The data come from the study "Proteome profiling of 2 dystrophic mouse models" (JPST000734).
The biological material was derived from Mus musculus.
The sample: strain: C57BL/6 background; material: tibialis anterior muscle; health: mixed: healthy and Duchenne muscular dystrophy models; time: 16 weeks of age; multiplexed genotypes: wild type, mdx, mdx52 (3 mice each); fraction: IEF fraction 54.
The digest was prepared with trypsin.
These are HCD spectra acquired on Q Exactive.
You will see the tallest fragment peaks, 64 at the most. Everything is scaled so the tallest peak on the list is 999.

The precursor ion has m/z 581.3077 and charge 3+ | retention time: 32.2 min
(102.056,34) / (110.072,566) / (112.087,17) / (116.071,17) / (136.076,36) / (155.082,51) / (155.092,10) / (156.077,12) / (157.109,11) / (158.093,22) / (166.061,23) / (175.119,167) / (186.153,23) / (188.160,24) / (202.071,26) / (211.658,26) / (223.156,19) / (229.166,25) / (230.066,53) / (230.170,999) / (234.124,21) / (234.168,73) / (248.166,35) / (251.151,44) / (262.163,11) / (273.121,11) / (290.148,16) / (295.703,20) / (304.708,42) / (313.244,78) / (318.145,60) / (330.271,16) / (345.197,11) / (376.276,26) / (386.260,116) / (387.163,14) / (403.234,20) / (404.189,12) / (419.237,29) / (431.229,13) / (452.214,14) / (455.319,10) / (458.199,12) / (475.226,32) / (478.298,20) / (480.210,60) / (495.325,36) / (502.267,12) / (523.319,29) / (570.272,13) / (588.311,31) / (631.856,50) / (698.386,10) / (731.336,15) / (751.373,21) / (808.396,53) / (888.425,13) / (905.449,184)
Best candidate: (+229.16)-EIHK(+100.02)PGYLANDR
ID confidence: good, 90%
Elemental formula: C74[13C]4H121N20[15N]O24
Calculated monoisotopic mass: 1740.8998 Da
Mass error: +0.9 ppm
Explained intensity: 69%
Organism: Mus musculus
Precursor neutral mass: 1740.901 Da
Residues the ladder does not order: E1-K4
Interpreted peaks: 175.12 -> y1, 290.15 -> y2, 404.19 -> y3, 475.23 -> y4, 588.31 -> y5, 751.37 -> y6, 808.40 -> y7, 905.45 -> y8, 419.24 -> b4++, 157.11 -> y1-H2O, 158.09 -> y1-NH3, 273.12 -> y2-NH3, 387.16 -> y3-NH3, 458.20 -> y4-NH3, 888.43 -> y8-NH3, 318.15 -> internal PGY, 431.23 -> internal PGYL, 502.27 -> internal PGYLA, 102.06 -> immonium E, 110.07 -> immonium H, 112.09 -> immonium R-NH3, 136.08 -> immonium Y, 230.17 -> tag ion